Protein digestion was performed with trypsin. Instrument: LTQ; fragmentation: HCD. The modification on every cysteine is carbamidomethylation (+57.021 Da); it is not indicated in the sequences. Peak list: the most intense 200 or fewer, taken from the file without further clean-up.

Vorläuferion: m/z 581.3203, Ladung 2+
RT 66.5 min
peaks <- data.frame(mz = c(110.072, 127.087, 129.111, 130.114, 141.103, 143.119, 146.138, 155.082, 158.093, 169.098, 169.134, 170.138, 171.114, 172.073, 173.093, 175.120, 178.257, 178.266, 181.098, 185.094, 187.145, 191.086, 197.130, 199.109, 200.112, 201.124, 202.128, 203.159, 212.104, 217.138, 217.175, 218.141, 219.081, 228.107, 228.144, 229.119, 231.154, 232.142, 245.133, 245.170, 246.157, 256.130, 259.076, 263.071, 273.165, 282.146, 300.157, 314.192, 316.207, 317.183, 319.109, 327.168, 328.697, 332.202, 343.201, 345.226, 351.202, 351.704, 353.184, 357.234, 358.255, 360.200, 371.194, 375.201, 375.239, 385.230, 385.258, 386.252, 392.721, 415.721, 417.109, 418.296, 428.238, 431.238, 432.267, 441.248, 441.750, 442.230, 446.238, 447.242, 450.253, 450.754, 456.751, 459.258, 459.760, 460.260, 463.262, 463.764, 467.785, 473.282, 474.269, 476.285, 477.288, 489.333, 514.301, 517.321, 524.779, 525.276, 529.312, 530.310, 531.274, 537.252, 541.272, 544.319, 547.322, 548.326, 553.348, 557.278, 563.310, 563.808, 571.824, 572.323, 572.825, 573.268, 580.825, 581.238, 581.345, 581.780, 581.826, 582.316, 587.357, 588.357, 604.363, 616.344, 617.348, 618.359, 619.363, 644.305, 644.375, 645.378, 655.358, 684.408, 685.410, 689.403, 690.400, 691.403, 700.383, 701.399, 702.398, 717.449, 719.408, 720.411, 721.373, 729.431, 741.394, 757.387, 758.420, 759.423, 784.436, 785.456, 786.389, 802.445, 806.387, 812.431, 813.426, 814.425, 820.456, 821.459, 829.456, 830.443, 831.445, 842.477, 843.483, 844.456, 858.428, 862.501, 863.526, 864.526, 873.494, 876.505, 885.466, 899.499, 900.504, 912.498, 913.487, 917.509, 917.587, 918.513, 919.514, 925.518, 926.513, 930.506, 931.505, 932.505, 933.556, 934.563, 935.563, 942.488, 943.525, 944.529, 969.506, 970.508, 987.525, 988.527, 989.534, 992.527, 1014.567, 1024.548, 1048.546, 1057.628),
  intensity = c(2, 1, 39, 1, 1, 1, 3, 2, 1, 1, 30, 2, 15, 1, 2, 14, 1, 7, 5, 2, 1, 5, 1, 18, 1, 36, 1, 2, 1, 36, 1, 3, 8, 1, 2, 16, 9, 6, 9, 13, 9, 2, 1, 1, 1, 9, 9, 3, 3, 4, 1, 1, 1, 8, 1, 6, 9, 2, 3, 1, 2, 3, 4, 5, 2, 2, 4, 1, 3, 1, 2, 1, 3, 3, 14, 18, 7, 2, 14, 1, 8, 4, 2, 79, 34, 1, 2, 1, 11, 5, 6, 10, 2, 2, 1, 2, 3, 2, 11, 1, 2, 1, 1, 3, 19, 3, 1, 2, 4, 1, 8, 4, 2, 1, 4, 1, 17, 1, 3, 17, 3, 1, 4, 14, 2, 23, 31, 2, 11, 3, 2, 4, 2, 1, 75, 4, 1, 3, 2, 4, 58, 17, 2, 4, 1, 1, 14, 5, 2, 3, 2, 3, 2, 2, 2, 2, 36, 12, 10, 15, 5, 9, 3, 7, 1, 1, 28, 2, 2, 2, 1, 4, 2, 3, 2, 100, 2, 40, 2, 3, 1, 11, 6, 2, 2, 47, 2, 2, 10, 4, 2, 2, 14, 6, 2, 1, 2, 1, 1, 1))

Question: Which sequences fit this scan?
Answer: LMPTTAATTVR
Estimated probability: 0.99

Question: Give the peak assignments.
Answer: 158.093 = y1-NH3; 175.120 = y1; 217.138 = a2; 218.141 = a2+i; 245.133 = b2; 282.146 = int(PTT-H2O); 300.157 = int(PTT); 314.192 = a3; 351.202 = y7-H2O^2; 351.704 = y7-H2O^2+i; 371.194 = int(PTTA); 375.239 = y3; 442.230 = int(PTTAA); 450.253 = y9-H2O^2; 450.754 = y9-H2O^2+i; 459.258 = y9^2; 459.760 = y9^2+i; 460.260 = y9^2+2i; 476.285 = y4; 477.288 = y4+i; 524.779 = y10^2; 525.276 = y10^2+i; 529.312 = y5-H2O; 547.322 = y5; 548.326 = y5+i; 618.359 = y6; 701.399 = y7-H2O; 702.398 = y7-H2O+i; 719.408 = y7; 720.411 = y7+i; 802.445 = y8-H2O; 820.456 = y8; 821.459 = y8+i; 899.499 = y9-H2O; 900.504 = y9-H2O+i; 917.509 = y9; 918.513 = y9+i; 919.514 = y9+2i; 969.506 = b10-H2O; 970.508 = b10-H2O+i; 987.525 = b10; 988.527 = b10+i; 989.534 = b10+2i; 1048.546 = y10

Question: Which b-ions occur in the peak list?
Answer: b2 and b10.

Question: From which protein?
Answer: Hypothetical conserved protein (RHE_CH03121, Q2K5J9), residues 48 to 58.

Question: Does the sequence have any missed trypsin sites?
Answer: No missed cleavages.

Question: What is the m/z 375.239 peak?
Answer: You are looking at y3 at m/z 375.239, which corresponds to the last 3 residues (TVR), charge 1+.